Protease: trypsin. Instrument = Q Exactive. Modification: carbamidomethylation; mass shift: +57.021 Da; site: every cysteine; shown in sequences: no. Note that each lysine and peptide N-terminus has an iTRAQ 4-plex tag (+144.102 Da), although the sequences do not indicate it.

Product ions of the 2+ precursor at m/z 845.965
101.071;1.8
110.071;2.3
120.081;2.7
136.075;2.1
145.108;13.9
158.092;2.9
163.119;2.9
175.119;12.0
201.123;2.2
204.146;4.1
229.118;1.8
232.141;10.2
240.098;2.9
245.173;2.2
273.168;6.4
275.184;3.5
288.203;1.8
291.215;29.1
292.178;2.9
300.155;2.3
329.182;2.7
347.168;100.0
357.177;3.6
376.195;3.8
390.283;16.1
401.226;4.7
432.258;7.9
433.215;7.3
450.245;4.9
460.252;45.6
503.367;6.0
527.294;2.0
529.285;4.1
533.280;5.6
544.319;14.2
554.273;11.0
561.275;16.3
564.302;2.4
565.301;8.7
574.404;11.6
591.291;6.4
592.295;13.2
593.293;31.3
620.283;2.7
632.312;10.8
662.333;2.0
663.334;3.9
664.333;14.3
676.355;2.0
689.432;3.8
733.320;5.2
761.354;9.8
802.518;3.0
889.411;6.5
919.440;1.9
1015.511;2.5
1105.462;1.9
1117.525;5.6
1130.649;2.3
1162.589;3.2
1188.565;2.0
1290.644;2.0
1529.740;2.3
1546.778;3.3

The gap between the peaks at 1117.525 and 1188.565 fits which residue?
The observed gap, 71.040, agrees with the residue mass of alanine (A), 71.037.

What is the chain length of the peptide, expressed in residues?
14 residues.

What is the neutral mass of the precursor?
1689.915 Da, where the mass equals 2 times (m/z − 1.00728).

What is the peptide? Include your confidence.
SSGGQAEQLDALVK, very strong

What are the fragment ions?
291.215 [y1]; 390.283 [y2]; 503.367 [y3]; 574.404 [y4]; 689.432 [y5]; 802.518 [y6]; 1130.649 [y9]; 232.141 [b1]; 376.195 [b3]; 433.215 [b4]; 561.275 [b5]; 632.312 [b6]; 761.354 [b7]; 889.411 [b8]; 1117.525 [b10]; 1188.565 [b11]; 204.146 [a1]; 533.280 [a5]; 300.155 [int. LDA]; 357.177 [int. QLD]; 101.071 [imm Q]; 145.108 [whole tag]

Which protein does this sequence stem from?
Glutaredoxin-related protein 5, mitochondrial (Glrx5, Q80Y14), residues 33 to 46.

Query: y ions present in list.
y1, y2, y3, y4, y5, y6 and y9.

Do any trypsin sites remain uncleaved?
No site was missed.